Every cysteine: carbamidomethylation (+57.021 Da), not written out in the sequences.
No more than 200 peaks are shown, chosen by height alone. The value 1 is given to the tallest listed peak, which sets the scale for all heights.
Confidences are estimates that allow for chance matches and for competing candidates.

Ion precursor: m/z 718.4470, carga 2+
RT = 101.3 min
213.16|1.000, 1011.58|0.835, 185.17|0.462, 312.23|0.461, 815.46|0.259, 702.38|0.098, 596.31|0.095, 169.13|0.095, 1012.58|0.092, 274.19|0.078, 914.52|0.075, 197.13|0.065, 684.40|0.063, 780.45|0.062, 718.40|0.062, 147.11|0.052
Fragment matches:
  147.11 y(1) +K
  702.38 y(7)
  815.46 y(8) +I
  1011.58 y(10) +PV
  213.16 b(2) +VI
  312.23 b(3) +V
  185.17 a(2)
  169.13 int. PV-CO
  197.13 int. PV
  596.31 int. PVIGND
  1012.58 y(10) isotope
Peptide matches:
* VIVLPVIGNDLGVK (0.99)
Elemental formula: C67H118N16O18
Calculated mass: 1434.8810 Da
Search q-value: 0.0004
Organism: Cajanus cajan
Order not fixed by the main ion series: V1-I2, P5-V6, G8-V13

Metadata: The sample was prepared from Cajanus cajan. Experimental condition: material: leaf. The digestion used trypsin. Spectrometer: Q Exactive HF.